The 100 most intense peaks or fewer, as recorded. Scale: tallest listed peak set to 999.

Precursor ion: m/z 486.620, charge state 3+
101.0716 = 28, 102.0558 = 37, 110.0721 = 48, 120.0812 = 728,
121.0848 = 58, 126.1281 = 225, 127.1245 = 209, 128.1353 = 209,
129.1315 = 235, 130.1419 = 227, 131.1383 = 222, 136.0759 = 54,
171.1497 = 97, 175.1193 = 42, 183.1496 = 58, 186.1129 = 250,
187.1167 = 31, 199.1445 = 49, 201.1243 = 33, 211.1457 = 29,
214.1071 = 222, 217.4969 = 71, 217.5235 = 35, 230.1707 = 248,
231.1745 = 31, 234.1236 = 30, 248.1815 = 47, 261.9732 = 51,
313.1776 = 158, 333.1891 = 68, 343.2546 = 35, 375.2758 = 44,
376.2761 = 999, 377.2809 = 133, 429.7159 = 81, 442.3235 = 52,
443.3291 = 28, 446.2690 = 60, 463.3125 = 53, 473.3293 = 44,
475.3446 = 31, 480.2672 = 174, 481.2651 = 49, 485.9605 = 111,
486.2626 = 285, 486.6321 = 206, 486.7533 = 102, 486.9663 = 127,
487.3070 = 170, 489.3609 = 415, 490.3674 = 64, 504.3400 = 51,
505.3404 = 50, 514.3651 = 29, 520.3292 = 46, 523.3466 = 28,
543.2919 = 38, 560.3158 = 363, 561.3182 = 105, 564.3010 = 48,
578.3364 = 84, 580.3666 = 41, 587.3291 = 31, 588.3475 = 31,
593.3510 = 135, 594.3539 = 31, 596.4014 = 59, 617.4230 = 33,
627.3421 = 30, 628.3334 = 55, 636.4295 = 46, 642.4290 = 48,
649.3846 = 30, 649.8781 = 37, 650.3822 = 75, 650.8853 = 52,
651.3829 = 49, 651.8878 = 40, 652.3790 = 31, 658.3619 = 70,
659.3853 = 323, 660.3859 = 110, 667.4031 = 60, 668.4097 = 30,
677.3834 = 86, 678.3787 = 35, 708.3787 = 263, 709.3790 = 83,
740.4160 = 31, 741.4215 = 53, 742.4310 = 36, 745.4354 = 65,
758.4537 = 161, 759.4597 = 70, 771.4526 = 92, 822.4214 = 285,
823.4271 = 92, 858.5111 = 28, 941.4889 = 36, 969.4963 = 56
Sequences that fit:
1. [TMT6plex]-SYLDNFIK[TMT6plex]: 99%
PTMs: a TMT 6/10/11-plex tag on the N-terminus and a TMT 6/10/11-plex tag on K8 | Molecular formula: C63[13C]8H110N12[15N]2O18 | Matched intensity: 48% | Cleavages seen: 6 of 7 | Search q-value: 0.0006 | Organism: Rattus norvegicus | Order not fixed by the main ion series: S1-Y2
Identified fragments: Imm-F (120.0812) | Imm-F+i (121.0848) | tag reporter (126.1281) | tag reporter (127.1245) | tag reporter (128.1353) | tag reporter (129.1315) | tag reporter (130.1419) | tag reporter (131.1383) | Imm-Y (136.0759) | cleaved tag (230.1707) | cleaved tag+i (231.1745) | y1 (376.2761) | y1+i (377.2809) | b2 (480.2672) | y2 (489.3609) | y2+i (490.3674) | b3 (593.3510) | b3+i (594.3539) | y3 (636.4295) | b4 (708.3787) | b4+i (709.3790) | b5 (822.4214) | b5+i (823.4271) | a6 (941.4889) | b6 (969.4963)

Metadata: Taxon: Rattus norvegicus. Sample details: material: adenohypophysis; multiplexed conditions: negative control and GnRH (gonadorelin) treated. Digestion of the proteins employed trypsin. Fragmentation: HCD; instrument: Q Exactive HF.